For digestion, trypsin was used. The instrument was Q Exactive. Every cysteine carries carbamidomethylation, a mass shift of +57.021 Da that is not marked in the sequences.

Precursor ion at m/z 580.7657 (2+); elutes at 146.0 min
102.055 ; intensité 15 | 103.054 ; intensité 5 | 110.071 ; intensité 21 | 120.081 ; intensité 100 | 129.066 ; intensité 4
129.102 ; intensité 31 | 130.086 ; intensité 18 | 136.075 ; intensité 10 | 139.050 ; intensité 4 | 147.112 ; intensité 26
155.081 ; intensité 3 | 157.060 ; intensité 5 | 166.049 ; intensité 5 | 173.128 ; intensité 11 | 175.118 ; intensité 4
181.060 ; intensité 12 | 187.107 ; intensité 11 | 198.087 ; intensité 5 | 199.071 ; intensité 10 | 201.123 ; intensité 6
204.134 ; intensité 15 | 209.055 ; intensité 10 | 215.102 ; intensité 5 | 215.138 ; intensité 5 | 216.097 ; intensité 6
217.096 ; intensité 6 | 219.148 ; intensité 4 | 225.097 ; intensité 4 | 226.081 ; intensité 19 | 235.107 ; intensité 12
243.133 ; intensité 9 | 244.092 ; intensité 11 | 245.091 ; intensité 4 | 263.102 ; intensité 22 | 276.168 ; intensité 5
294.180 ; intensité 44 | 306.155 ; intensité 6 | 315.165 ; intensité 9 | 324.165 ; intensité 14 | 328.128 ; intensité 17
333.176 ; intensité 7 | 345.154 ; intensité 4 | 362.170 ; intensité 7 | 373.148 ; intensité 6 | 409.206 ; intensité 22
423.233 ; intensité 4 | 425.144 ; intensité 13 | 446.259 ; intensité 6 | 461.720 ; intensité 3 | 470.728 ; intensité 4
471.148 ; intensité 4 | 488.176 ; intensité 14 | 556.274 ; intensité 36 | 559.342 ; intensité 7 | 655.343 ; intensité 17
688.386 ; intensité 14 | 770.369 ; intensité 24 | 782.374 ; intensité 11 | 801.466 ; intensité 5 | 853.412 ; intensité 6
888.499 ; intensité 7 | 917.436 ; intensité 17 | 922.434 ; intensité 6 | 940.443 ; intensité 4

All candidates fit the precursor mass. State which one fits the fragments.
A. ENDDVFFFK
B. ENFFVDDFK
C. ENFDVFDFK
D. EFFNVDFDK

Answer: C
Matching the b and y ions to the spectrum gives 4 for A, 6 for B, 8 for C and 2 for D.

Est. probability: 0.99
Fragment matches: 147.112 -> y1 | 294.180 -> y2 | 409.206 -> y3 | 556.274 -> y4 | 655.343 -> y5 | 770.369 -> y6 | 917.436 -> y7 | 244.092 -> b2 | 129.102 -> y1-H2O | 130.086 -> y1-NH3 | 276.168 -> y2-H2O | 226.081 -> b2-H2O | 373.148 -> b3-H2O | 488.176 -> b4-H2O | 102.055 -> a1 | 216.097 -> a2 | 215.102 -> internal DV | 235.107 -> internal FD-CO | 263.102 -> internal FD | 362.170 -> internal FDV | 120.081 -> F immonium
Looks chimeric with: VSHVSTGGGASLELLEGK (3+), giving 187.107 -> b2 | 204.134 -> y2 | 324.165 -> b3 | 333.176 -> y3 | 423.233 -> b4 | 446.259 -> y4 | 559.342 -> y5 | 688.386 -> y6 | 782.374 -> b9 | 801.466 -> y7 | 853.412 -> b10 | 888.499 -> y8 | 940.443 -> b11